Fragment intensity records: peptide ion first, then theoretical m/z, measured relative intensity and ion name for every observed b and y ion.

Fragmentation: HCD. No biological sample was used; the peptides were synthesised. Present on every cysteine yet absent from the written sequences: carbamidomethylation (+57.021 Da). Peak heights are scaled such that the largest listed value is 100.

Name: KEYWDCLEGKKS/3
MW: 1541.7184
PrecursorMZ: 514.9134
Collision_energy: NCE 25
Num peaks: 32
106.05 24 y1
210.13 14 y4²⁺
234.14 19 y2
258.14 7 b2
274.66 10 y5²⁺
304.15 2 b4²⁺
331.20 13 y6²⁺
361.66 11 b5²⁺
362.24 3 y3
411.21 67 y7²⁺
419.26 55 y4
421.21 13 b3
441.68 14 b6²⁺
468.73 15 y8²⁺
498.22 4 b7²⁺
548.30 100 y5
561.77 23 y9²⁺
562.74 2 b8²⁺
607.29 12 b4
643.30 76 y10²⁺
655.30 4 b10²⁺
661.39 31 y6
707.82 97 y11²⁺
719.35 29 b11²⁺
722.31 45 b5
821.42 11 y7
882.35 43 b6
936.45 7 y8
995.43 11 b7
1122.52 3 y9
1124.47 4 b8
1181.49 2 b9

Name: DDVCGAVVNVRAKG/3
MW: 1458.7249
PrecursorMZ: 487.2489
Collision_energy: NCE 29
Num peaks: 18
204.13 5 y2
216.14 2 y4²⁺
231.06 36 b2
275.17 2 y3
330.13 14 b3
372.23 11 y7²⁺
421.76 11 y8²⁺
431.27 5 y4
457.28 10 y9²⁺
485.79 72 y10²⁺
530.34 4 y5
565.81 100 y11²⁺
615.34 26 y12²⁺
644.38 23 y6
743.45 26 y7
842.52 9 y8
913.56 3 y9
970.58 6 y10

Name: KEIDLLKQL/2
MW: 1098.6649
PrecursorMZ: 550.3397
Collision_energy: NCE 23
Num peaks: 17
132.10 3 y1
258.14 6 b2
260.16 47 y2
371.23 15 b3
388.26 29 y3
420.76 2 b7²⁺
484.79 82 b8²⁺
486.26 24 b4
501.34 13 y4
599.34 19 b5
614.42 20 y5
712.42 56 b6
729.45 19 y6
840.52 100 b7
842.53 25 y7
968.58 3 b8
971.58 32 y8

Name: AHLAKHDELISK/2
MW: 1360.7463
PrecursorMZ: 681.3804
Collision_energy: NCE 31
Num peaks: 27
147.11 11 y1
209.10 100 b2
234.14 59 y2
322.19 64 b3
347.23 14 y3
393.22 21 b4
451.73 6 b8²⁺
460.31 7 y4
485.27 2 y8²⁺
508.27 37 b9²⁺
520.79 2 y9²⁺
521.32 9 b5
564.81 21 b10²⁺
577.33 15 y10²⁺
589.36 10 y5
608.33 17 b11²⁺
645.86 21 y11²⁺
704.38 9 y6
773.41 9 b7
841.44 33 y7
902.45 9 b8
969.54 21 y8
1015.53 20 b9
1040.57 41 y9
1128.62 31 b10
1153.66 42 y10
1215.65 5 b11

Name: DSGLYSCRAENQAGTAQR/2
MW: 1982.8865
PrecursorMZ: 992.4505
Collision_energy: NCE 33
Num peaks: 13
175.12 20 y1
260.09 5 b3
373.17 8 b4
374.21 4 y3
532.28 5 y5
603.32 4 y6
845.42 9 y8
891.42 3 y16²⁺
934.94 100 y17²⁺
939.40 4 b8
974.47 9 y9
1045.50 8 y10
1139.48 7 b10

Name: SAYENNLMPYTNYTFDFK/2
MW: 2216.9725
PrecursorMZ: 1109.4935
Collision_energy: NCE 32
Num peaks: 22
147.11 5 y1
159.08 2 b2
294.18 17 y2
322.14 11 b3
409.21 9 y3
451.18 6 b4
556.28 12 y4
565.23 5 b5
648.30 1 y10²⁺
657.32 21 y5
679.27 9 b6
792.35 20 b7
820.39 12 y6
923.39 4 b8
934.43 10 y7
1035.48 11 y8
1198.54 5 y9
1295.59 100 y10
1426.63 28 y11
1539.72 5 y12
1653.76 3 y13
1767.80 2 y14

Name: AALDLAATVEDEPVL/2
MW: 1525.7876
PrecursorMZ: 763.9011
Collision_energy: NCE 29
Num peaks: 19
132.10 10 y1
143.08 6 b2
231.17 12 y2
256.17 10 b3
328.22 100 y3
371.19 28 b4
457.27 5 y4
484.28 22 b5
555.31 27 b6
626.35 21 b7
701.34 5 y6
727.40 15 b8
800.40 4 y7
826.47 9 b9
901.45 5 y8
955.51 7 b10
972.49 3 y9
1070.54 10 b11
1199.58 22 b12

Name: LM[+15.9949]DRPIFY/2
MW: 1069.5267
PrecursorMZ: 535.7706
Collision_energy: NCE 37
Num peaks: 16
182.08 100 y1
261.13 12 b2
266.63 21 b4²⁺
315.16 37 b5²⁺
329.15 53 y2
371.70 10 b6²⁺
376.15 3 b3
445.23 2 b7²⁺
532.25 38 b4
539.29 6 y4
629.31 26 b5
695.39 21 y5
742.39 89 b6
810.41 65 y6
889.46 20 b7
957.45 30 y7